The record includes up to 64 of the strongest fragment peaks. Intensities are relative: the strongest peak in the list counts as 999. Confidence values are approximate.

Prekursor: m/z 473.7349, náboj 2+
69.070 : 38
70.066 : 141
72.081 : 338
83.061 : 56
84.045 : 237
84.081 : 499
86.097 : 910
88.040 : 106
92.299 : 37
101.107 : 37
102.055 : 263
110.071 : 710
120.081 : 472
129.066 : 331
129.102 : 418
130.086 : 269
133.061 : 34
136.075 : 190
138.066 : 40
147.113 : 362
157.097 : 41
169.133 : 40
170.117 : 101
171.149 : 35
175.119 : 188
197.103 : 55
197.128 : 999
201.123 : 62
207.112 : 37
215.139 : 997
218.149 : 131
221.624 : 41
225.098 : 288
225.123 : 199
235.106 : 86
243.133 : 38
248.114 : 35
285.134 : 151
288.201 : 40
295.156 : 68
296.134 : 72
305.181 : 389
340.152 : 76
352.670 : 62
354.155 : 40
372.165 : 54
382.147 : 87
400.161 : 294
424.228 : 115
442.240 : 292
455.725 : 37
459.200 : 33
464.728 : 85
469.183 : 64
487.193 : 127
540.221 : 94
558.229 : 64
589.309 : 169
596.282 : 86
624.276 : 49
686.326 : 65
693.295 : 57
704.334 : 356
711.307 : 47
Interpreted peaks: 147.113 is y1 +K, 218.149 is y2 +A, 305.181 is y3 +S, 442.240 is y4 +H, 221.624 is y4++, 589.309 is y5 +F, 295.156 is y5++, 704.334 is y6 +D, 352.670 is y6++, 243.133 is b2 +EI, 129.102 is y1-H2O, 130.086 is y1-NH3, 201.123 is y2-NH3, 424.228 is y4-H2O, 686.326 is y6-H2O, 225.123 is b2-H2O, 340.152 is b3-H2O, 624.276 is b5-H2O, 711.307 is b6-H2O, 102.055 is a1, 215.139 is a2, 464.728 is p-H2O++, 197.103 is int HS-CO, 225.098 is int HS, 285.134 is int FH, 296.134 is int HSA, 354.155 is int FHS-H2O, 372.165 is int FHS, 400.161 is int DFH, 487.193 is int DFHS, 84.045 is imm. E-H2O, 84.081 is imm. K-NH3, 86.097 is imm. L/I, 88.040 is imm. D, 101.107 is imm. K, 110.071 is imm. H, 120.081 is imm. F
Candidate sequences: {"EIDFHSAK": "confident"}
Mods: none
Monoisotopic mass: 945.4556 Da
Bonds covered: 6 of 7
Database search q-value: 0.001

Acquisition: Digestion: trypsin. These are HCD spectra.